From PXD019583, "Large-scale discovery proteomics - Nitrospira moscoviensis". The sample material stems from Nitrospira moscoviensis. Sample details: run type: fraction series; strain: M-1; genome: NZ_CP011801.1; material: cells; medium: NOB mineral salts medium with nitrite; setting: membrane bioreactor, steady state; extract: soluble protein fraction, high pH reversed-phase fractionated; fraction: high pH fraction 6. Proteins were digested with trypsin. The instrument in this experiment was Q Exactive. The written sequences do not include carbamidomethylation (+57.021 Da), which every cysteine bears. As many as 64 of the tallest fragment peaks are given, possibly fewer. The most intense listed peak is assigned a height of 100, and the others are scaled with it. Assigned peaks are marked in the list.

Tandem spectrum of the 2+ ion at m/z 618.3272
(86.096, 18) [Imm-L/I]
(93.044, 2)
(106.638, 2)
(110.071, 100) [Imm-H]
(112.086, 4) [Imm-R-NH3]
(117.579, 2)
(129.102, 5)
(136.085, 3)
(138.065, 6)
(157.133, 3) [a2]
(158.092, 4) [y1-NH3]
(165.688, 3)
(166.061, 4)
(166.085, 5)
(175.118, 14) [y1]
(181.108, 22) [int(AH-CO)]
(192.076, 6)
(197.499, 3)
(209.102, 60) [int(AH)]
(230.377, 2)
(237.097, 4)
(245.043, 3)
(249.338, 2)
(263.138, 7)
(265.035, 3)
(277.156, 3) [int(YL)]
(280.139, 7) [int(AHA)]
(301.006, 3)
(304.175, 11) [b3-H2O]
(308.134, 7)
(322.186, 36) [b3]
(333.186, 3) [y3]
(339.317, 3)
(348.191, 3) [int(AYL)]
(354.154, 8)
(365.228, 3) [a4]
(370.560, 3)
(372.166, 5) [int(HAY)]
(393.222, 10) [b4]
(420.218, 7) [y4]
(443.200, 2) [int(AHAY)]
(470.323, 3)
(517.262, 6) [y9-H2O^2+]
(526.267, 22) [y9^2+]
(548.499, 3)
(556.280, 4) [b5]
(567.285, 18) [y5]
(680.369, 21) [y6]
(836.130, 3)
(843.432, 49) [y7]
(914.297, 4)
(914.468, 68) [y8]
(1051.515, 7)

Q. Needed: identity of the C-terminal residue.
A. R (arginine).

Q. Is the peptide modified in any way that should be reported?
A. No reportable modification.

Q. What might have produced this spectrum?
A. IAHAYLFSGTR
Conf.: 0.99